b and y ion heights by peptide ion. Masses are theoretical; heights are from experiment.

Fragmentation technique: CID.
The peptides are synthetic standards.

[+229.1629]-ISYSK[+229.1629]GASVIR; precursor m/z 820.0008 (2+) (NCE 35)
(273.17,1)(y5^2+)  (288.20,3)(y2)  (343.25,19)(b1)  (387.27,3)(y3)  (430.29,16)(b2)  (474.30,9)(y4)  (519.32,4)(b5^2+)  (523.83,1)(y8^2+)
(545.34,28)(y5)  (547.83,3)(b6^2+)  (583.35,13)(b7^2+)  (593.35,12)(b3)  (602.36,18)(y6)  (605.36,10)(y9^2+)  (626.87,43)(b8^2+)  (648.88,28)(y10^2+)
(676.40,53)(b9^2+)  (680.38,7)(b4)  (732.94,100)(b10^2+)  (959.62,7)(y7)  (1037.64,13)(b5)  (1046.65,24)(y8)  (1094.66,4)(b6)  (1165.70,6)(b7)
(1209.72,19)(y9)  (1252.73,3)(b8)  (1296.75,74)(y10)  (1351.80,15)(b9)  (1464.88,35)(b10)

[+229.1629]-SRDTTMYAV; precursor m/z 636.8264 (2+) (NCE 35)
(352.19,2)(y3)  (395.72,1)(b5^2+)  (461.24,15)(b6^2+)  (483.23,1)(y4)  (542.77,68)(b7^2+)  (578.29,100)(b8^2+)  (588.33,22)(b3)  (685.32,2)(y6)
(790.43,2)(b5)  (921.47,9)(b6)  (1084.53,7)(b7)  (1155.57,3)(b8)

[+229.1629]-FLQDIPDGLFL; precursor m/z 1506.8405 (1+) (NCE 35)
(490.32,3)(b2)  (618.38,7)(b3)  (661.36,3)(y6)  (733.41,100)(b4)  (846.49,64)(b5)  (943.55,3)(b6)  (1058.57,73)(b7)  (1115.59,8)(b8)
(1130.61,1)(y10)  (1228.68,32)(b9)  (1375.75,38)(b10)

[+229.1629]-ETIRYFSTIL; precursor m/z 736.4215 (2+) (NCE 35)
(245.19,1)(y2)  (359.21,10)(b1)  (433.27,3)(y4)  (446.76,3)(b5^2+)  (460.26,5)(b2)  (506.79,2)(y8^2+)  (520.29,11)(b6^2+)  (563.81,8)(b7^2+)
(573.34,13)(b3)  (614.33,87)(b8^2+)  (670.87,100)(b9^2+)  (729.45,2)(b4)  (892.51,2)(b5)  (899.50,6)(y7)  (1012.58,6)(y8)  (1039.58,5)(b6)
(1113.63,18)(y9)  (1126.61,3)(b7)  (1227.66,13)(b8)  (1340.74,2)(b9)

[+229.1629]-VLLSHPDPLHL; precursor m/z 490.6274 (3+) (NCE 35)
(269.16,15)(y2)  (329.24,1)(b1)  (346.19,25)(y6^2+)  (382.24,9)(y3)  (390.25,35)(b5^2+)  (414.72,4)(y7^2+)  (438.78,2)(b6^2+)  (442.32,4)(b2)
(458.24,2)(y8^2+)  (479.30,36)(y4)  (496.29,32)(b7^2+)  (544.82,7)(b8^2+)  (555.41,13)(b3)  (594.32,3)(y5)  (601.36,100)(b9^2+)  (642.44,43)(b4)
(669.89,29)(b10^2+)  (691.38,60)(y6)  (779.50,18)(b5)  (991.58,1)(b7)

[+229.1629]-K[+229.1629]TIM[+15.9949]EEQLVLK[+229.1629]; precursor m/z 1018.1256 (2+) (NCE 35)
(376.28,100)(y1)  (489.36,100)(y2)  (587.43,67)(b1)  (588.43,67)(y3)  (724.92,33)(y10^2+)  (773.95,67)(b9^2+)  (801.56,33)(b3)  (829.57,67)(y5)
(830.49,33)(b10^2+)  (958.61,67)(y6)  (1447.82,33)(b8)  (1448.82,67)(y10)  (1546.89,67)(b9)  (1659.98,67)(b10)

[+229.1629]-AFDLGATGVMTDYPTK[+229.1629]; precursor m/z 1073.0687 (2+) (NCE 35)
(376.28,10)(y1)  (448.28,5)(b2)  (477.32,3)(y2)  (563.30,50)(b3)  (574.38,35)(y3)  (671.35,2)(y10^2+)  (676.39,12)(b4)  (733.41,14)(b5)
(735.38,1)(y12^2+)  (737.44,100)(y4)  (804.45,16)(b6)  (852.47,10)(y5)  (905.49,14)(b7)  (922.97,1)(y15^2+)  (953.51,12)(y6)  (962.51,11)(b8)
(1061.58,9)(b9)  (1084.55,14)(y7)  (1183.62,5)(y8)  (1192.62,14)(b10)  (1240.64,15)(y9)  (1293.67,5)(b11)  (1341.69,14)(y10)  (1408.70,68)(b12)
(1412.73,5)(y11)  (1469.75,12)(y12)  (1571.76,18)(b13)  (1582.83,23)(y13)  (1697.86,4)(y14)  (1769.86,2)(b15)  (1844.93,2)(y15)

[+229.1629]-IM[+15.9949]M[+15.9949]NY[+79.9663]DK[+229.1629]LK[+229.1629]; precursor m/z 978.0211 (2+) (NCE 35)
(343.25,6)(b1)  (376.28,12)(y1)  (489.36,6)(y2)  (490.29,6)(b2)  (637.33,3)(b3)  (733.38,2)(y7^2+)  (733.84,3)(b7^2+)  (751.37,2)(b4)
(790.39,6)(b8^2+)  (806.90,100)(y8^2+)  (846.62,95)(y3)  (961.64,6)(y4)  (1109.42,42)(b6)  (1204.67,3)(y5)  (1318.72,5)(y6)  (1465.75,4)(y7)
(1466.68,3)(b7)  (1579.77,6)(b8)  (1612.79,3)(y8)